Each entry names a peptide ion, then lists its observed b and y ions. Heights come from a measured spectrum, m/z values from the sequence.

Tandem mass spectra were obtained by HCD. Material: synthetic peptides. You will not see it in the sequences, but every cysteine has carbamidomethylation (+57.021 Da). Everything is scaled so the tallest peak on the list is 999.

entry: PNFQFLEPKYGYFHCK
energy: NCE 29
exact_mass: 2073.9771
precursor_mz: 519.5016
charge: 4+
#ProductMz	abundance	ion
147.113	55	y1
212.103	229	b2
222.605	38	y3 2+
296.139	49	y4 2+
307.143	168	y2
359.171	132	b3
377.671	14	y5 2+
400.527	339	y9 3+
406.181	19	y6 2+
444.202	202	y3
481.236	18	y11 3+
487.230	366	b4
487.713	74	y7 2+
530.259	26	y12 3+
551.761	127	y8 2+
590.288	14	b14 3+
591.271	164	y4
600.287	999	y9 2+
621.968	32	y14 3+
634.298	417	b5
643.631	17	b15 3+
659.982	15	y15 3+
661.332	47	b11 2+
664.808	110	y10 2+
721.350	190	y11 2+
742.864	18	b12 2+
747.382	92	b6
754.334	26	y5
794.884	293	y12 2+
811.356	119	y6
858.914	112	y13 2+
876.425	42	b7
974.419	206	y7
1102.514	20	y8
1199.567	56	y9
1328.609	10	y10

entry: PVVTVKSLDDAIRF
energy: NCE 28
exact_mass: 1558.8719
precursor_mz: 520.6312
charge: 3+
#ProductMz	abundance	ion
166.086	9	y1
197.128	271	b2
296.197	57	b3
322.187	16	y2
356.224	12	b7 2+
397.245	23	b4
412.766	11	b8 2+
435.271	19	y3
468.743	5	y8 2+
470.279	26	b9 2+
496.313	17	b5
506.309	55	y4
527.793	9	b10 2+
532.790	89	y9 2+
563.311	6	b11 2+
582.325	71	y10 2+
621.336	76	y5
632.848	219	y11 2+
682.383	999	y12 2+
711.440	8	b7
731.917	232	y13 2+
736.362	106	y6
849.446	45	y7
936.479	134	y8
1064.573	36	y9
1163.642	6	y10

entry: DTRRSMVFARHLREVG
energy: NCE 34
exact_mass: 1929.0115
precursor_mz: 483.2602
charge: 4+
#ProductMz	abundance	ion
175.108	51	y2
217.082	102	b2
265.146	124	b4 2+
308.662	53	b5 2+
355.701	132	y6 2+
362.205	52	y9 3+
407.549	207	b10 3+
423.716	59	b7 2+
433.751	51	y7 2+
438.908	88	y11 3+
460.251	160	y4
469.270	422	y8 2+
497.250	148	b8 2+
519.953	114	y13 3+
532.769	82	b9 2+
542.804	999	y9 2+
573.336	177	y5
592.338	639	y10 2+
610.819	62	b10 2+
657.859	173	y11 2+
701.375	153	y12 2+
710.394	211	y6

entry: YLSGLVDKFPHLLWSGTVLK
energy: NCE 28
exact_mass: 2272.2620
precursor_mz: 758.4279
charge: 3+
#ProductMz	abundance	ion
147.113	122	y1
260.197	103	y2
277.155	303	b2
364.187	78	b3
421.208	60	b4
460.313	17	y4
517.334	17	y5
534.292	61	b5
577.340	24	y10 2+
604.366	144	y6
625.866	110	y11 2+
629.335	163	b11 2+
633.361	27	b6
685.877	124	b12 2+
699.401	31	y12 2+
742.419	139	b13 2+
748.388	76	b7
763.448	200	y13 2+
790.446	246	y7
820.962	133	y14 2+
835.459	29	b14 2+
870.496	259	y15 2+
903.530	252	y8
927.038	105	y16 2+
955.549	177	y17 2+
999.065	999	y18 2+
1007.543	88	b18 2+
1016.614	127	y9
1023.551	54	b9
1055.607	115	y19 2+
1153.673	27	y10
1250.726	157	y11
1397.794	32	y12

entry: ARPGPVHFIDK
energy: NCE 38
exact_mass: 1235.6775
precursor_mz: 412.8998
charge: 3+
#ProductMz	abundance	ion
147.113	470	y1
228.146	223	b2
240.140	213	b5 2+
262.140	552	y2
330.179	91	y5 2+
358.204	517	b7 2+
375.224	143	y3
382.220	999	b4
431.738	52	b8 2+
479.272	101	b5
522.292	200	y4
578.341	979	b6
659.351	75	y5
715.400	203	b7
862.468	50	b8

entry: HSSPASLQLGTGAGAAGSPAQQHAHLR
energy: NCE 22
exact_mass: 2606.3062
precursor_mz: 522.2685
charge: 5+
#ProductMz	abundance	ion
175.119	15	y1
225.098	14	b2
284.130	29	b6 2+
312.130	33	b3
340.672	186	b7 2+
353.193	195	y9 3+
382.204	60	y10 3+
401.211	54	y11 3+
404.701	226	b8 2+
424.890	102	y12 3+
445.241	16	y7 2+
448.569	18	y13 3+
461.243	191	b9 2+
467.576	44	y14 3+
480.220	61	b5
480.760	42	y8 2+
489.754	48	b10 2+
510.262	115	y16 3+
529.286	735	y9 2+
540.278	30	b11 2+
543.945	49	y17 3+
562.952	177	y18 3+
567.252	225	b6
572.802	154	y10 2+
600.647	223	y19 3+
601.313	999	y11 2+
604.307	60	b13 2+
632.818	166	b14 2+
636.831	540	y12 2+
643.333	80	y20 3+
668.336	274	b15 2+
672.350	105	y13 2+
680.336	162	b7
700.861	245	y14 2+
736.379	45	y15 2+
764.890	78	y16 2+
808.395	209	b8
843.925	26	y18 2+

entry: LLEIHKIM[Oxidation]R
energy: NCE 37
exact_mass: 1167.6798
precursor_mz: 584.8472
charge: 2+
#ProductMz	abundance	ion
175.119	290	y1
227.175	999	b2
322.154	57	y2
350.700	400	y5 2+
356.218	517	b3
407.242	156	y6 2+
435.238	173	y3
469.302	27	b4
471.763	94	y7 2+
528.305	131	y8 2+
563.333	369	y4
606.361	58	b5
700.392	329	y5
734.456	89	b6
813.476	129	y6
847.540	25	b7
942.519	147	y7
1055.603	23	y8